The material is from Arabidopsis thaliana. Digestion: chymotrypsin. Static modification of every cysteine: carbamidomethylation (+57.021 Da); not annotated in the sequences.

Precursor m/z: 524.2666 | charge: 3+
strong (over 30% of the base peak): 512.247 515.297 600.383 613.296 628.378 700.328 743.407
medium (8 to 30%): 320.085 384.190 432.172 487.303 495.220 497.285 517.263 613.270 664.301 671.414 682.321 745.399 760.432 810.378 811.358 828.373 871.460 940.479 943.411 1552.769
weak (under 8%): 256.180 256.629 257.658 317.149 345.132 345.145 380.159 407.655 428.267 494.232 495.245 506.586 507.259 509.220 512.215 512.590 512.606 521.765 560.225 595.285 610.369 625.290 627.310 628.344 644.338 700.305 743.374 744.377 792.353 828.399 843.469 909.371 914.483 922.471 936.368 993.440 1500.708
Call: VRTASLDQSTQDLH
Certainty: 0.99
Molecular formula: C64H107N21O25 | Mass error: +2.1 ppm | Share of listed intensity explained: 71% | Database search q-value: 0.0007 | Observed mass: 1569.778 Da | Cleavage: one end was not made by the enzyme | Order not fixed by the main ion series: V1-R2, T3-A4, D12-H14
Peaks accounted for: 256.180 is b2 | 256.629 is y4^2+ | 317.149 is int(QST) | 384.190 is y3 | 428.267 is b4 | 432.172 is int(DQST) | 487.303 is a5 | 494.232 is y4-18 | 495.220 is y4-17 | 497.285 is b5-18 | 512.247 is y4 | 515.297 is b5 | 521.765 is b10-17^2+ | 595.285 is y5-18 | 600.383 is a6 | 610.369 is b6-18 | 613.296 is y5 | 628.378 is b6 | 682.321 is y6-18 | 700.328 is y6 | 743.407 is b7 | 810.378 is y7-18 | 811.358 is y7-17 | 828.373 is y7 | 843.469 is a8 | 871.460 is b8 | 940.479 is b9-18 | 943.411 is y8